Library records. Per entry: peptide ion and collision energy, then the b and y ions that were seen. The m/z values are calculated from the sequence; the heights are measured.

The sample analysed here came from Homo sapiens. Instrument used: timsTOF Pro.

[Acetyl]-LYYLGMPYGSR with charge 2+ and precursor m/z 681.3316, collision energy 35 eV
peak_mz:319.172; relInt:0.947; label:y(3) | peak_mz:710.329; relInt:0.687; label:y(6)
peak_mz:783.375; relInt:1.000; label:b(6) | peak_mz:880.427; relInt:0.611; label:b(7)
peak_mz:880.435; relInt:0.687; label:y(8) | peak_mz:1043.491; relInt:0.565; label:b(8)
peak_mz:1043.498; relInt:0.076; label:y(9)

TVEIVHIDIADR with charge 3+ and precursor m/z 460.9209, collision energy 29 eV
peak_mz:420.222; relInt:0.519; label:y(7)(2+) | peak_mz:443.250; relInt:0.349; label:b(4)
peak_mz:469.756; relInt:0.555; label:y(8)(2+) | peak_mz:474.267; relInt:0.445; label:y(4)
peak_mz:589.294; relInt:0.917; label:y(5) | peak_mz:590.820; relInt:0.463; label:y(10)(2+)
peak_mz:702.378; relInt:1.000; label:y(6) | peak_mz:792.461; relInt:0.463; label:b(7)
peak_mz:839.437; relInt:0.638; label:y(7) | peak_mz:907.488; relInt:0.404; label:b(8)
peak_mz:938.505; relInt:0.183; label:y(8) | peak_mz:1051.589; relInt:0.106; label:y(9)

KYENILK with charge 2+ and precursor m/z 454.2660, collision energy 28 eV
peak_mz:260.197; relInt:1.000; label:y(2) | peak_mz:487.324; relInt:0.472; label:y(4)
peak_mz:535.251; relInt:0.792; label:b(4) | peak_mz:616.366; relInt:0.270; label:y(5)
peak_mz:648.335; relInt:0.607; label:b(5) | peak_mz:761.419; relInt:0.607; label:b(6)
peak_mz:779.430; relInt:0.826; label:y(6)